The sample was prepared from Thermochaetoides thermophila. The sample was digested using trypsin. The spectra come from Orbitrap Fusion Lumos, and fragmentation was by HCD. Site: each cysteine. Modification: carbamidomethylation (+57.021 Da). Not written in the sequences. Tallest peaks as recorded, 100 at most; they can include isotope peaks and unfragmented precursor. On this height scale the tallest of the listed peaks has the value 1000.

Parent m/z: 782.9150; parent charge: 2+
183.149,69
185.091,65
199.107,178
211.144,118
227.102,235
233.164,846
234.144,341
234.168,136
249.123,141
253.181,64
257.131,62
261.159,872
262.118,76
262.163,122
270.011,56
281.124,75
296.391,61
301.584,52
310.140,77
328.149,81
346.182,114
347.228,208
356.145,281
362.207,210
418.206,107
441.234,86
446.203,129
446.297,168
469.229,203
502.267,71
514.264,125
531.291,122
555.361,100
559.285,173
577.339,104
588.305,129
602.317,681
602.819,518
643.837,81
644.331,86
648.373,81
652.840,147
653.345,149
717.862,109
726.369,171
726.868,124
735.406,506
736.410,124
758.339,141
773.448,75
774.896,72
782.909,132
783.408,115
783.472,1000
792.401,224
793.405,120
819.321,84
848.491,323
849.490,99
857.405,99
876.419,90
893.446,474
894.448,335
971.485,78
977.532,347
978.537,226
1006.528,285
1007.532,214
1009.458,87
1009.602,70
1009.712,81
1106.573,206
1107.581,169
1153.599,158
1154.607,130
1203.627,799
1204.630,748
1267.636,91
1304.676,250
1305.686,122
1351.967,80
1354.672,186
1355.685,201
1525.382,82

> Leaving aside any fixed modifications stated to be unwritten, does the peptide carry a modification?
Negative.

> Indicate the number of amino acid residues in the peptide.
Residues: 14.

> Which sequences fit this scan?
IFTPEEISAMVLSK (prob. 0.99)

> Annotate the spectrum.
234.14: y2, 347.23: y3, 446.30: y4, 577.34: y5, 648.37: y6, 735.41: y7, 848.49: y8, 977.53: y9, 1106.57: y10, 1203.63: y11, 602.32: y11++, 1304.68: y12, 652.84: y12++, 726.37: y13++, 261.16: b2, 362.21: b3, 588.31: b5, 643.84: y12-H2O++, 644.33: y12-NH3++, 717.86: y13-NH3++, 233.16: a2, 199.11: internal-TP, 227.10: internal-PE, 249.12: internal-FT, 310.14: internal-TPE-H2O, 328.15: internal-TPE, 356.15: internal-PEE, 469.23: internal-PEEI, 234.17: a2 13C, 262.16: b2 13C, 602.82: y11++ 13C, 653.35: y12++ 13C, 726.87: y13++ 13C, 736.41: y7 13C, 849.49: y8 13C, 978.54: y9 13C, 1107.58: y10 13C, 1204.63: y11 13C, 1305.69: y12 13C
Likely co-fragmented peptide: LPSNFITGFLEGRN/2 at m/z 782.91, with 211.14: b2, 346.18: y3, 559.29: b5, 792.40: y7, 893.45: y8, 1006.53: y9, 1153.60: y10, 1267.64: y11, 1354.67: y12